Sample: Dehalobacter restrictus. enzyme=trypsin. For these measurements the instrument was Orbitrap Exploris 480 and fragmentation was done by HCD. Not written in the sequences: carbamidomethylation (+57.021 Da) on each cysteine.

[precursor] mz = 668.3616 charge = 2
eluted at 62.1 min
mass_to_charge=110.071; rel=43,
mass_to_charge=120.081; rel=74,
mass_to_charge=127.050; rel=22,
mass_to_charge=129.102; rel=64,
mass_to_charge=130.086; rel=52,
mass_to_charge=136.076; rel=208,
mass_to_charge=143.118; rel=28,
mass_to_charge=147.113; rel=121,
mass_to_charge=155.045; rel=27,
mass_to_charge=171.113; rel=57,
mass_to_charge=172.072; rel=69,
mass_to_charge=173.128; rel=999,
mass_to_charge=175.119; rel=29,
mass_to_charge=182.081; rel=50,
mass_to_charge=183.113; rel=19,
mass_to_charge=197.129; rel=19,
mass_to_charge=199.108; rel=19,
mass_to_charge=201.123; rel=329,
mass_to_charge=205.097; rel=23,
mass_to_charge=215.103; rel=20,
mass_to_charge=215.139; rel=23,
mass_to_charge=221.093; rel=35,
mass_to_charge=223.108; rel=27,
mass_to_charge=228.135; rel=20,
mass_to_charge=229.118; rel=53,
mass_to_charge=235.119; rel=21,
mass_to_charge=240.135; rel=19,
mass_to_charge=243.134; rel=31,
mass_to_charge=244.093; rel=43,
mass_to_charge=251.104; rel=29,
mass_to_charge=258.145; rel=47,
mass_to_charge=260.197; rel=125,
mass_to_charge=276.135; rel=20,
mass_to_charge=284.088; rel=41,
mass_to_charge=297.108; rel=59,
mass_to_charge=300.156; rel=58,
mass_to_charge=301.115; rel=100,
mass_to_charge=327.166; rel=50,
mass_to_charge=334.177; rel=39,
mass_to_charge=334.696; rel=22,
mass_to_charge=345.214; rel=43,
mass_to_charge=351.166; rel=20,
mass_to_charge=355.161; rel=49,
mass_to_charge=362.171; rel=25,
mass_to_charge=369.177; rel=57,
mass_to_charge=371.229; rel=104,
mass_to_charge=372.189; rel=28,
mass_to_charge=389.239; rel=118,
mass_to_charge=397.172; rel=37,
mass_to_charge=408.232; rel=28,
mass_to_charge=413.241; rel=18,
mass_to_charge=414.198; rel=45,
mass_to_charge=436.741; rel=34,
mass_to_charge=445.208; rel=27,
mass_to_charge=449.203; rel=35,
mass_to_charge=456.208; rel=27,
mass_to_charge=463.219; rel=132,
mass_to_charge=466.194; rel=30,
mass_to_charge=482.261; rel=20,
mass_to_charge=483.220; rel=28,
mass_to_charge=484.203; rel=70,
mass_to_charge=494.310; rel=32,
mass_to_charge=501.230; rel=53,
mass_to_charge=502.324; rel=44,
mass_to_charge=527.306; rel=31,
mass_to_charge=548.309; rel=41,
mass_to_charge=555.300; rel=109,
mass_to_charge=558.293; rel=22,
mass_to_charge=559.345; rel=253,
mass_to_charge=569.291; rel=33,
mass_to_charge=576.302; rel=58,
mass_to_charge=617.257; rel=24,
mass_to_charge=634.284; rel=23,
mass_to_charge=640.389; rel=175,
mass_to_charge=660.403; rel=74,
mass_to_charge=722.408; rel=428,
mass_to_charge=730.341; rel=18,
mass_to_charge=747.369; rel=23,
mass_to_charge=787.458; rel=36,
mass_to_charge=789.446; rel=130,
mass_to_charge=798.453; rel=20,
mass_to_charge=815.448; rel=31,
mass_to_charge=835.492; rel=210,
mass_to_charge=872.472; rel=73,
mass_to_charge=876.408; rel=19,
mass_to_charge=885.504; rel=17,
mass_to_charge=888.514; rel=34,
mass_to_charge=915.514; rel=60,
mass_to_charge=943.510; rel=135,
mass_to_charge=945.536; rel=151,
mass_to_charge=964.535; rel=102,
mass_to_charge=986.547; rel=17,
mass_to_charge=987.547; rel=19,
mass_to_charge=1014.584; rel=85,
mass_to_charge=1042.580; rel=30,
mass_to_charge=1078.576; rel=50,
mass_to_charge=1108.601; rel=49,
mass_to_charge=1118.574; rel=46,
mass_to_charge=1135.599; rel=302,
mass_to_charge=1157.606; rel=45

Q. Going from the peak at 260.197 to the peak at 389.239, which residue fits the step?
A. The two peaks differ by 129.042; this matches glutamate (E), residue mass 129.043.

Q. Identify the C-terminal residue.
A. Lysine [K].

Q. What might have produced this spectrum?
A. SLGNEIYGIEIK
Reliability: firm
Runners-up: none close

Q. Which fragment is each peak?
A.
147.113 → y1 +K
260.197 → y2 +I
389.239 → y3 +E
502.324 → y4 +I
559.345 → y5 +G
722.408 → y6 +Y
835.492 → y7 +I
964.535 → y8 +E
1078.576 → y9 +N
1135.599 → y10 +G
201.123 → b2 +SL
258.145 → b3 +G
372.189 → b4 +N
501.230 → b5 +E
129.102 → y1-H2O
130.086 → y1-NH3
371.229 → y3-H2O
1118.574 → y10-NH3
183.113 → b2-H2O
240.135 → b3-H2O
355.161 → b4-NH3
483.220 → b5-H2O
484.203 → b5-NH3
173.128 → a2
143.118 → LG-CO internal
171.113 → LG internal
172.072 → GN internal
215.139 → EI-CO internal
221.093 → YG internal
243.134 → EI internal
244.093 → NE internal
300.156 → GIE internal
301.115 → GNE internal
334.177 → IYG internal
413.241 → GIEI internal
414.198 → LGNE internal
463.219 → EIYG internal
136.076 → Imm-Y

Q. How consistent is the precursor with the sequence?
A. Calculated m/z: 668.3614; error: +0.3 ppm.

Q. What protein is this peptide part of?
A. Chemotaxis protein CheW (GQ588_04660, A0A857DGF7), residues 23 to 34.

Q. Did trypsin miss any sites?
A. There are none.

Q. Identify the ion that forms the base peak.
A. At m/z 173.128: a2, corresponding to the first 2 residues (SL), charge 1+, minus CO.